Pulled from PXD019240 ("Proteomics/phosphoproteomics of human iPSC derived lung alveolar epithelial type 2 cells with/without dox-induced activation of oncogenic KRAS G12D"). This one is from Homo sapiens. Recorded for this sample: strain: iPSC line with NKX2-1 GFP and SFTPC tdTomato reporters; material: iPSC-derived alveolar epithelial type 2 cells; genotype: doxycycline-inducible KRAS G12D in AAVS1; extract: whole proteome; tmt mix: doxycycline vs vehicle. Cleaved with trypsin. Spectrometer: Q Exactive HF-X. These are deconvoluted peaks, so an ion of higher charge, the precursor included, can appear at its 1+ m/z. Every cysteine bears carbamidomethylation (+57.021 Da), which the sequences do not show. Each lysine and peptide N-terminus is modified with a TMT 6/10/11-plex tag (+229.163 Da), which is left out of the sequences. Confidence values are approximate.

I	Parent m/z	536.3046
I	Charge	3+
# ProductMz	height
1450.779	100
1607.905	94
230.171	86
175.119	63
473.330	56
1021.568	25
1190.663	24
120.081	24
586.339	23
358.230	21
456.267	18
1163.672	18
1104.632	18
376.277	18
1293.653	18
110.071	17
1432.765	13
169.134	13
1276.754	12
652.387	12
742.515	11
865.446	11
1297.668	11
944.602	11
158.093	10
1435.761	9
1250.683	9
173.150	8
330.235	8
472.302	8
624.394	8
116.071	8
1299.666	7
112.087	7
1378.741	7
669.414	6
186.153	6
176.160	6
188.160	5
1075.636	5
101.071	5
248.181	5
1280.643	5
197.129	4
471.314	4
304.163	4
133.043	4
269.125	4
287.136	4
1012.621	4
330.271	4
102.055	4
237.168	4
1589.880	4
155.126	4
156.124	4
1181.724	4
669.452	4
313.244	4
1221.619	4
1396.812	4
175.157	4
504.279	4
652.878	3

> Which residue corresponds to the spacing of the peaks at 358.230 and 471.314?
The two peaks differ by 113.084; this matches leucine or isoleucine (L/I), residue mass 113.084.

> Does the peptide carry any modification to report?
The answer is no.

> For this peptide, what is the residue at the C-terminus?
Arginine, symbol R.

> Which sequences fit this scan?
QLDKCSIER, firm

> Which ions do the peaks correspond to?
y1+	175.119
y2+	304.163
y4+	504.279
y6+	1021.568
b1+	358.230
b2+	471.314
b3+	586.339
b4++	472.302
b6+	1190.663
y1-NH3+	158.093
y2-NH3+	287.136
a1+	330.235
immonium Q	101.071
immonium E	102.055
immonium R-NH3	112.087
immonium C(cam)	133.043
whole tag	230.171

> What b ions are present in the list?
b1, b2, b3, b4 and b6.

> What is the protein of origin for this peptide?
MORC family CW-type zinc finger protein 3 (MORC3, Q14149), residues 822 to 830.